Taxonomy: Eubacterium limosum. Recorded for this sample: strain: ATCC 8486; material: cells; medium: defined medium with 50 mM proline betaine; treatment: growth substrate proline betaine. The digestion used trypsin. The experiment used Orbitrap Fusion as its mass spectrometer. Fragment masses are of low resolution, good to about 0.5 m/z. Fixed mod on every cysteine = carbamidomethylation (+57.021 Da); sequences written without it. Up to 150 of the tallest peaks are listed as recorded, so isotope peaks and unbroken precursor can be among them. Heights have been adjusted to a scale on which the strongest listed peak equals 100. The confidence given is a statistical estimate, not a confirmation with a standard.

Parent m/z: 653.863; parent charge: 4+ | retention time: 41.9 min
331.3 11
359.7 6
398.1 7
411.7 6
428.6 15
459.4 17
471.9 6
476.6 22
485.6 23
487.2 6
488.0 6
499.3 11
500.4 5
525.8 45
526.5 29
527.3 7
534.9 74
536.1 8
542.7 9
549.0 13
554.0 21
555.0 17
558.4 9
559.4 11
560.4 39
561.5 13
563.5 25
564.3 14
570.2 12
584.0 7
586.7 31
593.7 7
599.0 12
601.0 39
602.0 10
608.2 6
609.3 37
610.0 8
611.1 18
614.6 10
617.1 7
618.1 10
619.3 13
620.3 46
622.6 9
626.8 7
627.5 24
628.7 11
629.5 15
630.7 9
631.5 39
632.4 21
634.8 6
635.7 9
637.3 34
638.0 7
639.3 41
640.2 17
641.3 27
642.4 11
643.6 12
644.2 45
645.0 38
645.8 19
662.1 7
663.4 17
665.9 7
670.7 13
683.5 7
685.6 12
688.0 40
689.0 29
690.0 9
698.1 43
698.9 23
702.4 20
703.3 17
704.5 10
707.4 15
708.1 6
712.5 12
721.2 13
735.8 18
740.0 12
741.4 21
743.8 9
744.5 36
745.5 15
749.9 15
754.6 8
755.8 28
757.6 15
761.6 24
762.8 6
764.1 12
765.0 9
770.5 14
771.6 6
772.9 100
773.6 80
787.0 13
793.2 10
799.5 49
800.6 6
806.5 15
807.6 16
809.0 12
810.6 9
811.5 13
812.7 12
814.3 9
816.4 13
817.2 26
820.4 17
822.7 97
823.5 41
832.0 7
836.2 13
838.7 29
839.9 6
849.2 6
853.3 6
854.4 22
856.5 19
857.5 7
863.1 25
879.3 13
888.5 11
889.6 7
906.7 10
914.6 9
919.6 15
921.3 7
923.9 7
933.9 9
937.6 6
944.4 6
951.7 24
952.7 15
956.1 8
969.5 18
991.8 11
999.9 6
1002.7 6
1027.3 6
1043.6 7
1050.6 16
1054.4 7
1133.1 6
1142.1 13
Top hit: EVAKEEGLLVGISSGAALWAATQLAK - 99%
Mods: none
Share of listed intensity explained: 30%
Cleavages seen: 14 of 25
Observed mass: 2611.423 Da
Order not shown by the fragments: E1-L8, G15-A17, L24-K26
Fragment assignments:
- y16^2, 772.9
- y17^2, 822.7
- b10^2, 534.9
- y13^2, 644.2
- b14-H2O^2, 698.1
- y14^2, 688.0
- y5, 560.4
- y6, 631.5
- y12^2, 601.0
- y15^2, 744.5
- b18^2, 863.1
- y6 13C, 632.4
- y7, 702.4
- b8, 856.5
- b9, 969.5
- b13^2, 663.4
- y4, 459.4
- b17^2, 806.5
- y18^2, 879.3
- y5 13C, 561.5
- b20^2, 991.8
- y8, 888.5
- y3, 331.3
- b19^2, 956.1
- b8 13C, 857.5
- y8 13C, 889.6